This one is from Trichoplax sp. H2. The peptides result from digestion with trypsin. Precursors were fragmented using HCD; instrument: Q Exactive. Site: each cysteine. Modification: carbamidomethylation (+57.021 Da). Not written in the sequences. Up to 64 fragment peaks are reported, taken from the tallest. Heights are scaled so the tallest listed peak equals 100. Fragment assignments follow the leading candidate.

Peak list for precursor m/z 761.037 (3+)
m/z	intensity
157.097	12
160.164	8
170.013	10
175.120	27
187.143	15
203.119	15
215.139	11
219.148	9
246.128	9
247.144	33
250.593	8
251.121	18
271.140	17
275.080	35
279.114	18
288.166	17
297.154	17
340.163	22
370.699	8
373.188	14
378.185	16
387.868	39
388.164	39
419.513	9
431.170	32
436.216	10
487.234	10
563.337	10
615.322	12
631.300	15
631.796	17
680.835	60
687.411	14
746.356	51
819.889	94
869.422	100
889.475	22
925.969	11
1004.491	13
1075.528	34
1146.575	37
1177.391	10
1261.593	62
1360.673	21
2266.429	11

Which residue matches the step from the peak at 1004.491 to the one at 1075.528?
Gap: 71.037 | Match: alanine (A) | Residue mass: 71.037

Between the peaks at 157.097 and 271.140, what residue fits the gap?
The residue matching the gap of 114.043 is asparagine (N), residue mass 114.043.

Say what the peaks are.
y1 +R at 175.120, y6 at 687.411, y8 +SD at 889.475, y9 +D at 1004.491, y10 +A at 1075.528, y11 +A at 1146.575, y12 +D at 1261.593, y12(2+) at 631.300, y13 +V at 1360.673, y13(2+) at 680.835, y14(2+) +M at 746.356, y15(2+) +F at 819.889, y16(2+) +V at 869.422, y17(2+) +I at 925.969, b2 +GV at 157.097, b3 +N at 271.140, b4 +C at 431.170, internal-VF-28 at 219.148, internal-VF at 247.144, internal-FM-28 at 251.121, internal-NC at 275.080, internal-FM at 279.114, internal-CIV at 373.188, internal-VFM at 378.185, internal-NCI at 388.164, internal-VNCI at 487.234, y12(2+) M+1 at 631.796

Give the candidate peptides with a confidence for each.
- GVNCIVFMVDAADSDKIEAAR (firm)

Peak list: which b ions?
b2, b3 and b4.

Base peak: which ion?
The m/z 869.422 peak is y16(2+), meaning the last 16 residues (VFMVDAADSDKIEAAR), charge 2+.

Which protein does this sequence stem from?
Uncharacterized protein (TRIADDRAFT_19675, B3RIA8, Trichoplax adhaerens), residues 88 to 108.